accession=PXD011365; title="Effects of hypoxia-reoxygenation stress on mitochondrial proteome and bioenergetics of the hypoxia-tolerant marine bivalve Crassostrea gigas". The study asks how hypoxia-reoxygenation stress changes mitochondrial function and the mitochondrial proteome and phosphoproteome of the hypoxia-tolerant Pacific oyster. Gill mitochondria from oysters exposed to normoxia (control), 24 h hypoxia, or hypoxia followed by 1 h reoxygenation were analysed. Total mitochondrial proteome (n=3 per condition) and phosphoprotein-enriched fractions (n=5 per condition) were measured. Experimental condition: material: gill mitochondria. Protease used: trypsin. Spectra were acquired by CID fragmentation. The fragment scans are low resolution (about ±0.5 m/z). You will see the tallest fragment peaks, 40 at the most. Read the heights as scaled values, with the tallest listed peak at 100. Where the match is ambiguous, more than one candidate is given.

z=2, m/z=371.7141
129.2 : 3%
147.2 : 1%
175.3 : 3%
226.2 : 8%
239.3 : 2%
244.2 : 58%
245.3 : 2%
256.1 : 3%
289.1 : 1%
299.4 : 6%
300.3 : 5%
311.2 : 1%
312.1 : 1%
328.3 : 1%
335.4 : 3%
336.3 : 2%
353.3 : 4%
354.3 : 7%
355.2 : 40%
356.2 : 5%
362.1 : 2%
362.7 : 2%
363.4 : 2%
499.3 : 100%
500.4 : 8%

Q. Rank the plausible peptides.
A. SRSPAPK
Est. probability: 85%
Could also be: something unlisted (prob. 15%)

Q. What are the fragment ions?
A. {"y1-H2O+": 129.2, "y1+": 147.2, "y2+ or b2+": 244.2, "y5+": 499.3, "y5+ iso1": 500.4}

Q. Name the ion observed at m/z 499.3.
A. For m/z 499.3, the assignment is y5+: the last 5 residues (SPAPK), charge 1+.